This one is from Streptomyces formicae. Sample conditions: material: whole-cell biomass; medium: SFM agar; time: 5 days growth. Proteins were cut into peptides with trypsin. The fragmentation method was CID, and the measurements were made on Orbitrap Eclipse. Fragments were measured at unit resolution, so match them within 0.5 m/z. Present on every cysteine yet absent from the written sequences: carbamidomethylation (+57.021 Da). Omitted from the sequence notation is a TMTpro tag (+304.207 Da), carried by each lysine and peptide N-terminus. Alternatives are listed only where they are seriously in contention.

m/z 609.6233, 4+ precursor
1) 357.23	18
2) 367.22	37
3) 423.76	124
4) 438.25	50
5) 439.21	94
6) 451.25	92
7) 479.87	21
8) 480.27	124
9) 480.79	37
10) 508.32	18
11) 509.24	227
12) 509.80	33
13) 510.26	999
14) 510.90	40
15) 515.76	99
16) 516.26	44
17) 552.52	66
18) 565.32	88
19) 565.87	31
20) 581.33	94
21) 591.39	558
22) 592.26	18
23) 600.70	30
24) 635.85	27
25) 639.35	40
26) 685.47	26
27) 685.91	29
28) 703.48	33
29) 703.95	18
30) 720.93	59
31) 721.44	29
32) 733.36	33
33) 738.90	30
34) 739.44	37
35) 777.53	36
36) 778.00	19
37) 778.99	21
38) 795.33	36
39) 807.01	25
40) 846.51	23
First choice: SQVNIIAVVDVIGALSTK
Match probability: 90%
Lower-ranked matches: none close
Mods: only the fixed ones
Calculated monoisotopic mass: 2434.4656 Da
Error: -0.6 ppm
Bonds covered: 9 of 17
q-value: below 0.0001
Taxon: Streptomyces formicae
Fragment ions:
1) 357.23	18 none
2) 367.22	37 none
3) 423.76	124 b5++
4) 438.25	50 none
5) 439.21	94 none
6) 451.25	92 y1+
7) 479.87	21 none
8) 480.27	124 b6++
9) 480.79	37 none
10) 508.32	18 none
11) 509.24	227 none
12) 509.80	33 none
13) 510.26	999 none
14) 510.90	40 none
15) 515.76	99 b7++
16) 516.26	44 none
17) 552.52	66 y2+
18) 565.32	88 b8++
19) 565.87	31 none
20) 581.33	94 none
21) 591.39	558 a3+
22) 592.26	18 none
23) 600.70	30 none
24) 635.85	27 none
25) 639.35	40 y3+
26) 685.47	26 none
27) 685.91	29 none
28) 703.48	33 y11++
29) 703.95	18 none
30) 720.93	59 none
31) 721.44	29 none
32) 733.36	33 b4+
33) 738.90	30 y12++
34) 739.44	37 none
35) 777.53	36 none
36) 778.00	19 none
37) 778.99	21 none
38) 795.33	36 none
39) 807.01	25 b13++
40) 846.51	23 b5+